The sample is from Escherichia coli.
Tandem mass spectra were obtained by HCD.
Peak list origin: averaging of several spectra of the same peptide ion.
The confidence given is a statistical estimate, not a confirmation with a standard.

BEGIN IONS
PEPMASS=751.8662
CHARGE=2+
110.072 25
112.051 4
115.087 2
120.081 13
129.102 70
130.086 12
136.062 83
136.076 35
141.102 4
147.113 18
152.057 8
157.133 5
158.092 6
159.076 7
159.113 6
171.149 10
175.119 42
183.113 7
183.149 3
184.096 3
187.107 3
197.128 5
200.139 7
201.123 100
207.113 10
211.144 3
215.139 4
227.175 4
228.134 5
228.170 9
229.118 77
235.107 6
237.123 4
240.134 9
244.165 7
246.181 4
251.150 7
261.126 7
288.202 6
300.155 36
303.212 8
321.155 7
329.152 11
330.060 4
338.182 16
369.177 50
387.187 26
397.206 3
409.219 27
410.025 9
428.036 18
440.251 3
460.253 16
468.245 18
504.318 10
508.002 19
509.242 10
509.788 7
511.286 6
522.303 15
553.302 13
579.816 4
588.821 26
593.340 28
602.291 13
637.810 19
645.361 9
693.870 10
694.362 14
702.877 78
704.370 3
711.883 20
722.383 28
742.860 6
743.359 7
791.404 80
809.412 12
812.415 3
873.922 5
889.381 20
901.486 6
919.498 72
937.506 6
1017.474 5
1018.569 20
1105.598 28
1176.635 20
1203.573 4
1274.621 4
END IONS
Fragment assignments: 175.119 y1 +R, 338.182 y2 +Y, 409.219 y3 +A, 522.303 y4 +L, 593.340 y5 +A, 722.383 y6 +E, 889.381 y7 +S[+79.9663], 1017.474 y8 +K, 509.242 y8 2+, 1203.573 y10 +SV, 602.291 y10 2+, 1274.621 y11 +A, 637.810 y11 2+, 229.118 b2 +DI, 300.155 b3 +A, 387.187 b4 +S, 158.092 y1-NH3, 321.155 y2-NH3, 704.370 y6-H2O, 791.404 y7-H3PO4, 919.498 y8-H3PO4, 460.253 y8-H3PO4 2+, 1018.569 y9-H3PO4, 509.788 y9-H3PO4 2+, 1105.598 y10-H3PO4, 553.302 y10-H3PO4 2+, 1176.635 y11-H3PO4, 588.821 y11-H3PO4 2+, 645.361 y12-H3PO4 2+, 369.177 b4-H2O, 468.245 b5-H2O, 812.415 b8-H3PO4, 201.123 a2, 702.877 parent-H3PO4 2+, 742.860 parent-H2O 2+, 743.359 parent-NH3 2+, 159.076 internal AS, 159.113 internal SV-CO, 187.107 internal SV, 207.113 internal AY-CO, 228.170 internal VK, 235.107 internal AY, 136.076 imm. Y
Candidate sequences:
1) DIASVKS[+79.9663]EALAYR [99%]
Mods: phosphorylation on S7; Molecular formula: C62H104N17O24P; Calculated monoisotopic mass: 1501.7178 Da; Share of listed intensity explained: 67%; Backbone bonds with an ion: 11 of 12; Source protein: 3-dehydroquinate dehydratase (aroD, P05194); Position in protein: 26-38; Protein's organism: Escherichia coli; Residues the ladder does not order: D1-I2